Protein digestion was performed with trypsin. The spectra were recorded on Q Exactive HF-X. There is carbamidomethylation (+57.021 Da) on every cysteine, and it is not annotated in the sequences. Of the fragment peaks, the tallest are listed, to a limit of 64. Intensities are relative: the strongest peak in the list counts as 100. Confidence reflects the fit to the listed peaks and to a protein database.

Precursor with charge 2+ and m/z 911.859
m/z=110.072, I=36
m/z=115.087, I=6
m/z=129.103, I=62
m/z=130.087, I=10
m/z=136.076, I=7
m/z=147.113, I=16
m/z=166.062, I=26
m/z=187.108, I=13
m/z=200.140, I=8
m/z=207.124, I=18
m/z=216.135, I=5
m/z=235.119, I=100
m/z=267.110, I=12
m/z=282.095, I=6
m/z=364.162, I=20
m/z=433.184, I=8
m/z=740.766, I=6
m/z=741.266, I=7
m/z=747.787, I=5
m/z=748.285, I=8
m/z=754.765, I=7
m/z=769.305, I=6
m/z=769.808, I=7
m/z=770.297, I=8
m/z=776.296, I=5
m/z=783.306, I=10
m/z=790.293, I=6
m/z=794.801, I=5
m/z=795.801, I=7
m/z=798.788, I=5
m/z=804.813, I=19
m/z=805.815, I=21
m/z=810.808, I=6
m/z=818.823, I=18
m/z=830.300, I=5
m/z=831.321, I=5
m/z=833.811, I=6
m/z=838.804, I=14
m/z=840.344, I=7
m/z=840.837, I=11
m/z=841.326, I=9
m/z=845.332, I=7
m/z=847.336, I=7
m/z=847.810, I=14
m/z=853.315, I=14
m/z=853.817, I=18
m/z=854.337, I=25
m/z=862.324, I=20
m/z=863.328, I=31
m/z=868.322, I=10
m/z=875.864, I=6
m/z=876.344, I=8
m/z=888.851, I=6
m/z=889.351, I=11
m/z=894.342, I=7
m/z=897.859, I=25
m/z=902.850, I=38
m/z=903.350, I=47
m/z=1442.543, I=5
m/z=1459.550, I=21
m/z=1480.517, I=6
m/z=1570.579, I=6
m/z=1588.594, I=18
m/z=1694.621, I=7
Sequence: KQDSSDDEDEDDEAPK
Estimated probability: 30%
Labelled peaks: y1-H2O 129.103, p-NH3++ 903.350, p-H2O++ 902.850, y1 147.113, y15++ 847.810, b15++ 838.804, y1-NH3 130.087, y15 1694.621, b13++ 754.765, b14++ 790.293, b15-NH3++ 830.300, b7 776.296